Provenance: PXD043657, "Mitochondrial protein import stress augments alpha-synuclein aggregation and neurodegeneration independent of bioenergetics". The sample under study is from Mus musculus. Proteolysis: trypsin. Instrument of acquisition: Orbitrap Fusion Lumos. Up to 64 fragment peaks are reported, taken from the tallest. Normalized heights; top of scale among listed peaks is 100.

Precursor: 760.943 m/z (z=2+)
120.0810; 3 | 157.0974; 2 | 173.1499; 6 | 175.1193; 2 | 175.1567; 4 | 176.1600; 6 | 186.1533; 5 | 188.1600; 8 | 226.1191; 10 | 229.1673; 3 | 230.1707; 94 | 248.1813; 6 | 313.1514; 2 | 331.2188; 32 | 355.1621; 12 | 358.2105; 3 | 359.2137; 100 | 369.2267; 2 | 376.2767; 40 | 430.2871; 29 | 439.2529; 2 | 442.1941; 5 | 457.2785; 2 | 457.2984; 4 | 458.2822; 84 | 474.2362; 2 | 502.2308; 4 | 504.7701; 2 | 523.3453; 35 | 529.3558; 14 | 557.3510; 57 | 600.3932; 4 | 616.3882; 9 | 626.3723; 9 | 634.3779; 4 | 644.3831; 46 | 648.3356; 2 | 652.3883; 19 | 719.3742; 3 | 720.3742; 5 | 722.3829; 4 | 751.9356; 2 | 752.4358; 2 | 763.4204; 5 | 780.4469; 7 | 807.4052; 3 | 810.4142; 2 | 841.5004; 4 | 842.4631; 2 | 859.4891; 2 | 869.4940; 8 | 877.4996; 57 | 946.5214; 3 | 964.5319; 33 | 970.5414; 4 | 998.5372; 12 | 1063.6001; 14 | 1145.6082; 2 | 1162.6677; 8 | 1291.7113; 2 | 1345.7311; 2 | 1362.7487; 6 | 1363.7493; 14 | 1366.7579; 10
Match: [TMT6plex]-EVVSPQEFK[TMT6plex]
Match confidence: near certain, 99%
Close rivals: none
Modified residues: a TMT 6/10/11-plex tag on the N-terminus and a TMT 6/10/11-plex tag on K9
Molecular formula: C64[13C]8H115N13[15N]2O20
Calculated monoisotopic mass: 1519.8652 Da
Matched intensity: 87%
Cleavages seen: 8 of 8
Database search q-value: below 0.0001
Protein's organism: Mus musculus
Measured neutral mass: 1519.871 Da
Marked peaks:
120.0810; 3 (immonium F) | 157.0974; 2 (?) | 173.1499; 6 (?) | 175.1193; 2 (?) | 175.1567; 4 (?) | 176.1600; 6 (?) | 186.1533; 5 (?) | 188.1600; 8 (?) | 226.1191; 10 (int. PQ) | 229.1673; 3 (?) | 230.1707; 94 (cleaved tag) | 248.1813; 6 (?) | 313.1514; 2 (int. SPQ) | 331.2188; 32 (a1) | 355.1621; 12 (int. PQE) | 358.2105; 3 (?) | 359.2137; 100 (b1) | 369.2267; 2 (?) | 376.2767; 40 (y1) | 430.2871; 29 (a2) | 439.2529; 2 (y5++) | 442.1941; 5 (int. SPQE) | 457.2785; 2 (?) | 457.2984; 4 (?) | 458.2822; 84 (b2) | 474.2362; 2 (?) | 502.2308; 4 (int. PQEF) | 504.7701; 2 (?) | 523.3453; 35 (y2) | 529.3558; 14 (a3) | 557.3510; 57 (b3) | 600.3932; 4 (?) | 616.3882; 9 (a4) | 626.3723; 9 (b4-H2O) | 634.3779; 4 (y3-H2O) | 644.3831; 46 (b4) | 648.3356; 2 (?) | 652.3883; 19 (y3) | 719.3742; 3 (?) | 720.3742; 5 (?) | 722.3829; 4 (?) | 751.9356; 2 (precursor-H2O++) | 752.4358; 2 (precursor-H2O++ iso1) | 763.4204; 5 (y4-NH3) | 780.4469; 7 (y4) | 807.4052; 3 (?) | 810.4142; 2 (?) | 841.5004; 4 (a6) | 842.4631; 2 (?) | 859.4891; 2 (y5-H2O) | 869.4940; 8 (b6) | 877.4996; 57 (y5) | 946.5214; 3 (y6-H2O) | 964.5319; 33 (y6) | 970.5414; 4 (a7) | 998.5372; 12 (b7) | 1063.6001; 14 (y7) | 1145.6082; 2 (b8) | 1162.6677; 8 (y8) | 1291.7113; 2 (?) | 1345.7311; 2 (?) | 1362.7487; 6 (?) | 1363.7493; 14 (?) | 1366.7579; 10 (?)